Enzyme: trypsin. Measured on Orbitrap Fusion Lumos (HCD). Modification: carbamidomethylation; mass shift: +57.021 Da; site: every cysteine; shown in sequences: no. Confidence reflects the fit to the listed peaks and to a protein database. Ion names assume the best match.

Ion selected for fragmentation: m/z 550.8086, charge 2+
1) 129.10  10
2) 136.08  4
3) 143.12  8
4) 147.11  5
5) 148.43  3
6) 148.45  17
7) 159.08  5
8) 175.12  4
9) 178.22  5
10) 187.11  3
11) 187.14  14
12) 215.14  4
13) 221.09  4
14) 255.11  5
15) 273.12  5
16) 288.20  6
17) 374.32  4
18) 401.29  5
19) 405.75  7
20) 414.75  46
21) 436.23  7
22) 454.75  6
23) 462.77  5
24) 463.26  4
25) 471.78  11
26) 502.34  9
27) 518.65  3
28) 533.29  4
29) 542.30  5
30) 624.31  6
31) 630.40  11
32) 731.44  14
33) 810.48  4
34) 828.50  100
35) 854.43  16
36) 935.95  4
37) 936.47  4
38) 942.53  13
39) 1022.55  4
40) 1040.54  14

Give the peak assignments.
m/z 175.12: y1
m/z 288.20: y2
m/z 401.29: y3
m/z 502.34: y4
m/z 630.40: y5
m/z 731.44: y6
m/z 828.50: y7
m/z 414.75: y7++
m/z 942.53: y8
m/z 471.78: y8++
m/z 159.08: b2
m/z 273.12: b3
m/z 810.48: y7-H2O
m/z 405.75: y7-H2O++
m/z 462.77: y8-H2O++
m/z 463.26: y8-NH3++
m/z 255.11: b3-H2O
m/z 542.30: precursor-NH3++
m/z 187.14: internal TL-CO
m/z 215.14: internal TL

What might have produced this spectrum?
ASNPTQTLLR
Confidence: 99%

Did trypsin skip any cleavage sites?
Zero.